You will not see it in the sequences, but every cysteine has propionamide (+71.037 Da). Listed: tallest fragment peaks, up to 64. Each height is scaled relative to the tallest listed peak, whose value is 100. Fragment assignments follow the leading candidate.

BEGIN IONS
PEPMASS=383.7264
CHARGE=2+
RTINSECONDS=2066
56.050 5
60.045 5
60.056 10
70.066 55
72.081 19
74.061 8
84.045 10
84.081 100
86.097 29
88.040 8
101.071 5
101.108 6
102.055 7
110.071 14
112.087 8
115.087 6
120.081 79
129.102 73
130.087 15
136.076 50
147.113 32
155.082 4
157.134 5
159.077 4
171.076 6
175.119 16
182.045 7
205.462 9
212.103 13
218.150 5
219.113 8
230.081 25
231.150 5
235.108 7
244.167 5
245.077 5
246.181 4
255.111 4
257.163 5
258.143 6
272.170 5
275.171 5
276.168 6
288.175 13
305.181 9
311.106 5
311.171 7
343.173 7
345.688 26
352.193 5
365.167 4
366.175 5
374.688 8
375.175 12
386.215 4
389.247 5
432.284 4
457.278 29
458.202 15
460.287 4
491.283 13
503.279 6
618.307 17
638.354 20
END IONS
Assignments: 147.113 -> y1 +K, 218.150 -> y2 +A, 305.181 -> y3 +S, 491.283 -> y5 +SV, 638.354 -> y6 +F, 276.168 -> b2 +KF, 129.102 -> y1-18, 130.087 -> y1-17, 101.108 -> a1, 258.143 -> internal VSA, 60.045 -> imm(S), 72.081 -> imm(V), 84.081 -> imm(K-17), 120.081 -> imm(F)
Top hit: KFSVSAK, probability 0.99
Modified residues: none
Theoretical neutral mass: 765.4385 Da
Matched intensity: 42%
Backbone bonds with an ion: 5 of 6
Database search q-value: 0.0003
Taxon: Homo sapiens
Observed mass: 765.438 Da
Residues whose order the peaks leave open: S3-V4

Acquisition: Sample: Homo sapiens. Recorded for this sample: material: anti-Flag immunoprecipitate from whole-cell lysate; extract: Flag affinity pull-down, SDS-PAGE gel bands. The peptides come from proteins digested with trypsin. Measured on Q Exactive HF (HCD).